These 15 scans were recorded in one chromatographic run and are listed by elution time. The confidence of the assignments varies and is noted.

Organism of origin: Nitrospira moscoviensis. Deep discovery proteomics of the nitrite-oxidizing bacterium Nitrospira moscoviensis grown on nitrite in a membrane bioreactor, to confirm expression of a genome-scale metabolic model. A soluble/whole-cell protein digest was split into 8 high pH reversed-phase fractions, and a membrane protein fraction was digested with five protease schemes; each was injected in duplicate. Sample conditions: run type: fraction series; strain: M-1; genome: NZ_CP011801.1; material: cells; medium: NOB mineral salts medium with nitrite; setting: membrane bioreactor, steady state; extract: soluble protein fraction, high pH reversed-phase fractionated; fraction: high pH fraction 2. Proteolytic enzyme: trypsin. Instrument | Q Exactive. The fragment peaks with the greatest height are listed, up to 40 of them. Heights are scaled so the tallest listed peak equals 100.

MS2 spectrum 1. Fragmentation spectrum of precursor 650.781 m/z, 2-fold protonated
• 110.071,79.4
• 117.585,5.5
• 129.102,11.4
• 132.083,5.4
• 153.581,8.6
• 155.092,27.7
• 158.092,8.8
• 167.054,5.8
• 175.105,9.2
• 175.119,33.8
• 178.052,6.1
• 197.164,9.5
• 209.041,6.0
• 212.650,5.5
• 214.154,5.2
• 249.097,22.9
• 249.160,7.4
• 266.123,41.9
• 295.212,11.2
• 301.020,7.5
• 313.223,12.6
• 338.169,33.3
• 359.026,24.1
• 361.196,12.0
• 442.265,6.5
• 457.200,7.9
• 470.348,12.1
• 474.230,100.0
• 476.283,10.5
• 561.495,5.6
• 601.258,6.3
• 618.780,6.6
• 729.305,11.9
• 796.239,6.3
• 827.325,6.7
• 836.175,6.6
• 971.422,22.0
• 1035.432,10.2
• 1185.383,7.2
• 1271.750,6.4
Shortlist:
#1 HQLEGM(ox)DPSDR (0.90)
Theoretical neutral mass: 1299.5514 Da
Share of listed intensity explained: 52%
Backbone bonds with an ion: 3 of 10
Species: Nitrospira moscoviensis
Residues whose order the peaks leave open: H1-Q2, L3-D7, P8-D10
Peak assignments:
- y1, 175.12
- y4, 474.23
- y9, 1035.43
- b2, 266.12
- b7, 827.33
- y1-NH3, 158.09
- y4-NH3, 457.20
- b2-NH3, 249.10
- b3-H2O, 361.20
- p-CH4SO++, 618.78
- immonium H, 110.07

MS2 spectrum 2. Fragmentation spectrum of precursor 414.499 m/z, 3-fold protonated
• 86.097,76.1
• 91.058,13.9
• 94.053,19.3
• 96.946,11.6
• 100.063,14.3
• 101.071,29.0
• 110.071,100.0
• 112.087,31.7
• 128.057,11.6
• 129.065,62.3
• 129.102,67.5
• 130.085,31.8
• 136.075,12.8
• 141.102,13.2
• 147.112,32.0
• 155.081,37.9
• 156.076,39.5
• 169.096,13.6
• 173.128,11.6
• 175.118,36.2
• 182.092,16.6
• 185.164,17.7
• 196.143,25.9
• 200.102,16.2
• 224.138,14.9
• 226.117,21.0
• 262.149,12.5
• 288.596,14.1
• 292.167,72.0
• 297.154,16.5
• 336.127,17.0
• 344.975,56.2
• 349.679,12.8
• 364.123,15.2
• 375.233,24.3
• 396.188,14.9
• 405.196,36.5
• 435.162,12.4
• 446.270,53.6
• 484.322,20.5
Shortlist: none found

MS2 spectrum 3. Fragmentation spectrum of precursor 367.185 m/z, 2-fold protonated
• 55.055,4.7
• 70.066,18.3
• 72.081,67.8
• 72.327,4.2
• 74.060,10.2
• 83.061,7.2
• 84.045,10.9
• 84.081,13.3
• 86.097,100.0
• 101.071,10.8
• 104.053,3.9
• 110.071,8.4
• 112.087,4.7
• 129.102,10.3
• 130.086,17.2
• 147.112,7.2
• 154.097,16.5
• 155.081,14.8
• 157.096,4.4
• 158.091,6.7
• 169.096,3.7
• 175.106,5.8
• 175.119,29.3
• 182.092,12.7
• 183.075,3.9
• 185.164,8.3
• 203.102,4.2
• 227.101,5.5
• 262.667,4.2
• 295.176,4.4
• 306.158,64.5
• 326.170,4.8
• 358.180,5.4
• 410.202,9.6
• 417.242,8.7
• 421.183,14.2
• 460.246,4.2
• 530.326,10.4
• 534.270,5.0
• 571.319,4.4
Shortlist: no reliable match

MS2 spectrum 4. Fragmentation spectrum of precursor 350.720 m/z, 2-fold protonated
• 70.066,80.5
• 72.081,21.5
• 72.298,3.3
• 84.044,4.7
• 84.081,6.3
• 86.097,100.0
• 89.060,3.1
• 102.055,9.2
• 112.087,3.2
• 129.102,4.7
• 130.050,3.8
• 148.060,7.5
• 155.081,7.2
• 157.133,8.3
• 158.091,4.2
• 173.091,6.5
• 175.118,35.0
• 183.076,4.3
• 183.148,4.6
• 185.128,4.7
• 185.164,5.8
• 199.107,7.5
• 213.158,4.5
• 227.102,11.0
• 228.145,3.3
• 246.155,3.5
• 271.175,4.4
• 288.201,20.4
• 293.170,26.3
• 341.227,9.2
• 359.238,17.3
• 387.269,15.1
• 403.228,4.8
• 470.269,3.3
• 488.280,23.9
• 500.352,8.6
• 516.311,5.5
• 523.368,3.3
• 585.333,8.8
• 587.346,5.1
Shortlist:
#1 IALGQAK (0.50)
Peak assignments:
- y4, 403.23
- y5, 516.31
- y6, 587.35
- b2, 185.13
- y1-H2O, 129.10
- a2, 157.13
- immonium Q-NH3, 84.04
- immonium K-NH3, 84.08
- immonium L/I, 86.10

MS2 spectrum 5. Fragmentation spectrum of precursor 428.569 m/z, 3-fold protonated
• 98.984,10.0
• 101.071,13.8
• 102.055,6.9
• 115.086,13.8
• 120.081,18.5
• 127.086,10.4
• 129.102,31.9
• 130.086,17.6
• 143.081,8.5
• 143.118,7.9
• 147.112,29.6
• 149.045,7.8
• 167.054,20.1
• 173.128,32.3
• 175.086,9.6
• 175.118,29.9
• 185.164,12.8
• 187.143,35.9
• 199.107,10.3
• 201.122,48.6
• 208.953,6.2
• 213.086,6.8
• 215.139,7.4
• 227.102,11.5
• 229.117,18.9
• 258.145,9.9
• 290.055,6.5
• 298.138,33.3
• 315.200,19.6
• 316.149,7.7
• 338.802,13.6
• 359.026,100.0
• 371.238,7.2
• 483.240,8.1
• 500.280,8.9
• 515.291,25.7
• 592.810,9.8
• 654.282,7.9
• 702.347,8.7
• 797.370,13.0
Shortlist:
#1 VLDREAPDLQK (0.60)
Peak assignments:
- y1, 147.11
- y10++, 592.81
- y1-H2O, 129.10
- y1-NH3, 130.09
- y2-NH3, 258.15
- a2, 185.16
- immonium Q, 101.07
- immonium E, 102.06

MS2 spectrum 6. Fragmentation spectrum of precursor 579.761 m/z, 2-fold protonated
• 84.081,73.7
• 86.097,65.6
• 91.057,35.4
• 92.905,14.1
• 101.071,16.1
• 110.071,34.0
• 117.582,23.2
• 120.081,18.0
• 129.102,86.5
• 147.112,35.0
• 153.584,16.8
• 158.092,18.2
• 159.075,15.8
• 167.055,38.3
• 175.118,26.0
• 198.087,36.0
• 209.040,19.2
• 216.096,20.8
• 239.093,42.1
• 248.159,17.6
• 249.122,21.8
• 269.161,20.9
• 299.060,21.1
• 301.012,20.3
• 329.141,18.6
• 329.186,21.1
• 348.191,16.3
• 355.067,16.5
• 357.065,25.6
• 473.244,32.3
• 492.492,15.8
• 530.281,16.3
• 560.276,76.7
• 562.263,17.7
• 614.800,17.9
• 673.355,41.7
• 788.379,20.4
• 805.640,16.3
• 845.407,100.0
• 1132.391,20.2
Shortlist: not identified

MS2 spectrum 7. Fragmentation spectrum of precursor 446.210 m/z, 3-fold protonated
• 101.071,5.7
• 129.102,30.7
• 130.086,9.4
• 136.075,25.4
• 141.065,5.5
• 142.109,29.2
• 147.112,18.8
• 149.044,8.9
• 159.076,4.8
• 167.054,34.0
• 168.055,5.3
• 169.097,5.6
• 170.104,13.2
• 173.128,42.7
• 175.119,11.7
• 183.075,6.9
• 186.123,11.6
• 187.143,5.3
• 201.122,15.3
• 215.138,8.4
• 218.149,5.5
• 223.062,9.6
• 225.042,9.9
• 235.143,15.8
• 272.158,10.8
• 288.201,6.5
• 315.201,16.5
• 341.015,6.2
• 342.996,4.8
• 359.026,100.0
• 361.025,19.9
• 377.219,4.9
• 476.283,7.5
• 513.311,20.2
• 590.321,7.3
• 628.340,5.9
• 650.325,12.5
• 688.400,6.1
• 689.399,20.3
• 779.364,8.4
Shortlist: unknown

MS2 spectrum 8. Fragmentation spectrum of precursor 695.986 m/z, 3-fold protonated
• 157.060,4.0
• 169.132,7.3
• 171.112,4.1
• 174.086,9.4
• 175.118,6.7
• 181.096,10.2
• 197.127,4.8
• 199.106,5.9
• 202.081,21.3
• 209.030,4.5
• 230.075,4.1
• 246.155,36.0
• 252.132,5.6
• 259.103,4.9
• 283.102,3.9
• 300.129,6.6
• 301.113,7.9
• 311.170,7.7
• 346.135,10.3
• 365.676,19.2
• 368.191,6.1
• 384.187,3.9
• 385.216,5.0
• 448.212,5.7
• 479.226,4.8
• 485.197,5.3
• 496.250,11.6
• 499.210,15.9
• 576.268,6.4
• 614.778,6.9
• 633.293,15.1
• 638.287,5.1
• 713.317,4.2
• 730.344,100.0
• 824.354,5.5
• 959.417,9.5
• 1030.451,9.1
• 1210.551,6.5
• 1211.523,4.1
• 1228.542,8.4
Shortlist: unknown

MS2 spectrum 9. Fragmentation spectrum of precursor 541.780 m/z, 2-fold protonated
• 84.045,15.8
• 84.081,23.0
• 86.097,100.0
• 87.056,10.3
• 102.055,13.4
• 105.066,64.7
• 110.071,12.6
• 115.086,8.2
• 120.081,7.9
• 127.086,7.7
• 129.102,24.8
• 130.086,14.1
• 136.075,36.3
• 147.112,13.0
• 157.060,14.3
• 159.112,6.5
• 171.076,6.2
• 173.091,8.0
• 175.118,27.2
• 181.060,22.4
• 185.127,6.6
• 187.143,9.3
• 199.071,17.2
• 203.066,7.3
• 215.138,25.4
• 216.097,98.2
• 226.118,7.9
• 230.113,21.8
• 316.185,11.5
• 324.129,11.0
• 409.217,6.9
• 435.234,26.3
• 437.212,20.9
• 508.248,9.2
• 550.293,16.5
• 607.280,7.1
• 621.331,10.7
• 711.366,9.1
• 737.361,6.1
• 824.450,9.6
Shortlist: no confident match

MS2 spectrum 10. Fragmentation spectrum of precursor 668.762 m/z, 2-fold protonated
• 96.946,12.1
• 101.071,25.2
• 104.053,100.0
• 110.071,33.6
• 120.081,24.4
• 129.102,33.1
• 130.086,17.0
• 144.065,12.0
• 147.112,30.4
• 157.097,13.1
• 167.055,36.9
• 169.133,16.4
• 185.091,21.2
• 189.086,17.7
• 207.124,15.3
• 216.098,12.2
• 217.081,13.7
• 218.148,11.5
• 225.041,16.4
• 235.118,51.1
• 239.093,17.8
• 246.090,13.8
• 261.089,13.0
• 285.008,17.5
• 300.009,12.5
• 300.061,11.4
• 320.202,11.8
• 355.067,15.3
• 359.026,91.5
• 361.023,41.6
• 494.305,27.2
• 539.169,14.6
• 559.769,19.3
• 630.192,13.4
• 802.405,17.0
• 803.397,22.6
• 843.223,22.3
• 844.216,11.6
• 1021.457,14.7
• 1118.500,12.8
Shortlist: no confident match

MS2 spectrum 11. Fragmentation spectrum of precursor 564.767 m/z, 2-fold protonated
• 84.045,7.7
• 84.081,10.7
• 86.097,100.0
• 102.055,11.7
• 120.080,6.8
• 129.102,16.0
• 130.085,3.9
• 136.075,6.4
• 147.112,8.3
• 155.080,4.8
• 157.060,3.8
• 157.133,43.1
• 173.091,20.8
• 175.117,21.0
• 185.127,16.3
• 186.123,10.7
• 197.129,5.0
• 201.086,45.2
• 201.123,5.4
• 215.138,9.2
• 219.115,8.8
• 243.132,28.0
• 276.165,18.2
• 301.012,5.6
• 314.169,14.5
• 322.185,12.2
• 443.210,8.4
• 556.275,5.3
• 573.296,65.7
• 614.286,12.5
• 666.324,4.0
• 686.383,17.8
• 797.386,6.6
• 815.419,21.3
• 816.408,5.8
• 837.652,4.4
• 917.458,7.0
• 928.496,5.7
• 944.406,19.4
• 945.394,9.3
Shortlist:
#1 ALSNEYEFR (0.65)
Peak assignments:
- y1, 175.12
- y2, 322.19
- y4, 614.29
- y7, 944.41
- b2, 185.13
- a2, 157.13
- immonium E-H2O, 84.05
- immonium L/I, 86.10
- immonium E, 102.06
- immonium F, 120.08
- immonium Y, 136.08
Likely also present: AEIEIPAETR, charge 2, m/z 564.80; its peaks: b2 201.09, y2 276.17, b3 314.17, b4 443.21, y5 573.30, y7 815.42, y8 928.50

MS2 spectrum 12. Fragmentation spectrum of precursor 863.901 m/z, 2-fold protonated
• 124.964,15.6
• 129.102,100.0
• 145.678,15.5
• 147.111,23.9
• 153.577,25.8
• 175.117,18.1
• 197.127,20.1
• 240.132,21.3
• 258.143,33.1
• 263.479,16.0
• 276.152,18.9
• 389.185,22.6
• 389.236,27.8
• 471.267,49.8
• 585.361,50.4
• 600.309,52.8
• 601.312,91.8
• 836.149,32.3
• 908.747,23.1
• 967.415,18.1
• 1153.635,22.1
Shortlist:
#1 MKENMTDYEPVIEK (0.90)
Theoretical neutral mass: 1725.7954 Da
Share of listed intensity explained: 40%
Backbone bonds with an ion: 5 of 13
Species: Nitrospira moscoviensis
Residues whose order the peaks leave open: M1-E3, N4-E9, P10-V11
Peak assignments:
- y1, 147.11
- y2, 276.15
- y3, 389.24
- y5, 585.36
- b3, 389.19
- y1-H2O, 129.10
- y2-H2O, 258.14

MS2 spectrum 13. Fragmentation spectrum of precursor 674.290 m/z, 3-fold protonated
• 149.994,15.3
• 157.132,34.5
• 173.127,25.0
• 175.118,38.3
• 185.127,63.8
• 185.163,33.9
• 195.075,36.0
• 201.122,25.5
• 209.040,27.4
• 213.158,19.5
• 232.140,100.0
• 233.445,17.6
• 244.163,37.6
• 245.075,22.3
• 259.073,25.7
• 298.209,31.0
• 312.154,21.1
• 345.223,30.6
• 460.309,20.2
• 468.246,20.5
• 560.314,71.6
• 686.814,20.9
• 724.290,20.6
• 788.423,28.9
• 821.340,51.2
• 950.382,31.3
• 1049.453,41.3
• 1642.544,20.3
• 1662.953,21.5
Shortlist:
#1 (pyro)-QM(ox)DEYHASQGSLDQSLGR (0.90)
Theoretical neutral mass: 2019.8592 Da
Share of listed intensity explained: 35%
Backbone bonds with an ion: 6 of 17
Species: Nitrospira moscoviensis
Residues whose order the peaks leave open: Q1-M2, D3-S11, L12-D13, Q14-S15
Peak assignments:
- y1, 175.12
- y2, 232.14
- y3, 345.22
- y5, 560.31
- y7, 788.42
- b2, 259.07
- b2-CH4SO, 195.08

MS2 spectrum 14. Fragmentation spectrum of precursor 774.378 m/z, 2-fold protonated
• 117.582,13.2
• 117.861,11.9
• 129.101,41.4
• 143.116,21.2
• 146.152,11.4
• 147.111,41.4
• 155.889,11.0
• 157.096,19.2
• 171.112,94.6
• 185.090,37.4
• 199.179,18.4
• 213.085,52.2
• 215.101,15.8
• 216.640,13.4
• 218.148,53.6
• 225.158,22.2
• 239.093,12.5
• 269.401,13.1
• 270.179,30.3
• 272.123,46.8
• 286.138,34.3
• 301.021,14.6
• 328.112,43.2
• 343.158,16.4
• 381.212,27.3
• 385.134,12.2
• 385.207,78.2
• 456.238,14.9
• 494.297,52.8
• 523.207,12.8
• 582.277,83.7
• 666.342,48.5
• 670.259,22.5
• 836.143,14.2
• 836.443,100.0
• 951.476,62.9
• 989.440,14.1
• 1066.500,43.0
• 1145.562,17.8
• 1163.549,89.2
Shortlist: not identified

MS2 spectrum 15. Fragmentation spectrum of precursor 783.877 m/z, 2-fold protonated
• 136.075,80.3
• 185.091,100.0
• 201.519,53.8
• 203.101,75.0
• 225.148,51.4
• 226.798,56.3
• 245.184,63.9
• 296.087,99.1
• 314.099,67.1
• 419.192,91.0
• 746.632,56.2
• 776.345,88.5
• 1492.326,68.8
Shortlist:
#1 TTAGEPTYGIEDSLI (0.60)
Peak assignments:
- y2, 245.18
- b2, 203.10
- b2-H2O, 185.09
- int. PTYG, 419.19
- immonium Y, 136.08